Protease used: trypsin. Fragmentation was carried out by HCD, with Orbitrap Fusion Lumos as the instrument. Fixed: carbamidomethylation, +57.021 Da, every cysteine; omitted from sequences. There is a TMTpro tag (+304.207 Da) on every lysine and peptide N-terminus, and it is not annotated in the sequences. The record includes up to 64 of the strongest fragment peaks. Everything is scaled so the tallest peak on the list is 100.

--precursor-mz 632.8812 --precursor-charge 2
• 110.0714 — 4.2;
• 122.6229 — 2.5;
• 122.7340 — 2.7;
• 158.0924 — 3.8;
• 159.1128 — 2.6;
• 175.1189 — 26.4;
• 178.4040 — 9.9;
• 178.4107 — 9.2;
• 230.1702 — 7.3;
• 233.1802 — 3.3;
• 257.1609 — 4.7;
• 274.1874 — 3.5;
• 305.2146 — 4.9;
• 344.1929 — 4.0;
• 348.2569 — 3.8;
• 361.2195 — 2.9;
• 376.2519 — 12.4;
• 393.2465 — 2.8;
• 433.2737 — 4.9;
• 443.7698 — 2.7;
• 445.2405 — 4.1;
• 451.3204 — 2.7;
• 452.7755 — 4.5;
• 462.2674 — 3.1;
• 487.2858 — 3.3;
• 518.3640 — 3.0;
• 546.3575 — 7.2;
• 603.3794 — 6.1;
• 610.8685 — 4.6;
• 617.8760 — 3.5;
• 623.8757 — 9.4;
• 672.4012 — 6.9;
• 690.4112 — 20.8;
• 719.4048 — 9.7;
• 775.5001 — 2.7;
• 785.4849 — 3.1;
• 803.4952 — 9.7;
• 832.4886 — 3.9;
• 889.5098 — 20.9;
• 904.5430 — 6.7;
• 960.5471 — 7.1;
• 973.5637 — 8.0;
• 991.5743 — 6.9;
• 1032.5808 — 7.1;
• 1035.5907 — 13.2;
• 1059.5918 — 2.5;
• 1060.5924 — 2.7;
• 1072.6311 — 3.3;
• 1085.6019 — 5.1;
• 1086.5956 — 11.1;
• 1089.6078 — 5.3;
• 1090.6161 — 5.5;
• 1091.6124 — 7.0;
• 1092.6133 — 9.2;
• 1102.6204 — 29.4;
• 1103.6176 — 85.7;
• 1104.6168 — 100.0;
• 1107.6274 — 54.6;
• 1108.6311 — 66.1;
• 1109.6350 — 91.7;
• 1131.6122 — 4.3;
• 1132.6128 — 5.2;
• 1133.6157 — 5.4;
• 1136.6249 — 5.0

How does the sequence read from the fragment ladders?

The neutral mass calculated from the precursor m/z 632.8812 and charge 2+ is 1263.748 Da.

With water plus a proton (19.018) as the starting point, the y ladder from the C-terminus reads:
y1 175.1189: +156.1011 = R
y2 274.1874: +99.0685 = V
y3 361.2195: +87.0321 = S
y4 462.2674: +101.0479 = T
y? 719.4048: +257.1374 = a gap (could be R + T, in either order)
y? 832.4886: +113.0838 = L/I
y? 889.5098: +57.0212 = G
The last y ion falls 375.25 short of MH+, which corresponds to A with the terminal +304.21

From the N-terminus, the b series, with one proton (1.007) as its origin:
b1 376.2519: +375.2446 = A with the terminal +304.21
b2 433.2737: +57.0218 = G
b3 546.3575: +113.0838 = L/I
b4 603.3794: +57.0219 = G
b5 690.4112: +87.0318 = S
b6 803.4952: +113.0840 = L/I
b7 904.5430: +101.0478 = T
b8 991.5743: +87.0313 = S
Remaining mass between the last b ion and MH+ - H2O: 255.17 = a gap (could be R + V, in either order)

The spectrum is assigned to AGLGSITSVR, calculated mass 1263.747 Da. Telling L from I takes more than these masses.

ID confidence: 99%
Fragment annotation: y1 (175.12) | y9 (889.51) | b5 (690.41) | b1 (376.25) | b6 (803.50) | y7 (719.40) | precursor-H2O(2+) (623.88) | b8-H2O (973.56) | b3 (546.36) | b8 (991.57) | b5-H2O (672.40) | b7 (904.54) | b4 (603.38) | b2 (433.27) | cleaved tag (305.21) | y2-NH3 (257.16) | y4-NH3 (445.24) | y3-NH3 (344.19) | y8 (832.49) | y1-NH3 (158.09) | a1 (348.26) | y2 (274.19) | b9-H2O (1072.63) | b6-H2O (785.48) | y4 (462.27) | a3 (518.36) | y3 (361.22) | a6 (775.50)